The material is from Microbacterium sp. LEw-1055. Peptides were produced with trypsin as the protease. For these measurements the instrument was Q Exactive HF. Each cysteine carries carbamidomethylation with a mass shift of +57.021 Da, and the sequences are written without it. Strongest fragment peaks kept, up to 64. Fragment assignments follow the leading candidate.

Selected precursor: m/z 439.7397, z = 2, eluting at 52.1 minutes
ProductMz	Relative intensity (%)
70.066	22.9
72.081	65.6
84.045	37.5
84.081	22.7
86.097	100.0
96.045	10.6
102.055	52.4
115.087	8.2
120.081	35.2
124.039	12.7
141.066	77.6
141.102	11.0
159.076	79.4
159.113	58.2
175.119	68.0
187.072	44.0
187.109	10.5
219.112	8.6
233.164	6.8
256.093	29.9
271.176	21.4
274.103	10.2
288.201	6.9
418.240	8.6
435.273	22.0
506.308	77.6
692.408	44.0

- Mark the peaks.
  86.097 immonium L/I, 159.076 a(2)+, 506.308 y(4)+, 175.119 y(1)+, 72.081 immonium V, 159.113 internal-SV-CO, 102.055 immonium E, 187.072 b(2)+, 692.408 y(6)+, 84.045 immonium E-H2O, 120.081 immonium F, 256.093 b(3)-H2O+, 435.273 y(3)+, 271.176 y(2)-NH3+, 187.109 internal-SV, 274.103 b(3)+, 418.240 y(3)-NH3+, 219.112 internal-AF, 288.201 y(2)+

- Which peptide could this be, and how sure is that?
  GESVAFLR
Probability: 99%

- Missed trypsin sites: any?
  None.

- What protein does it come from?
  UDP-glucose 6-dehydrogenase (MTE01_00740, A0A4Y3QGQ7, Microbacterium testaceum), residues 285 to 292 (other genes whose proteins hold it: 3).

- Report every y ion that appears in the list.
  y1, y2, y3, y4 and y6.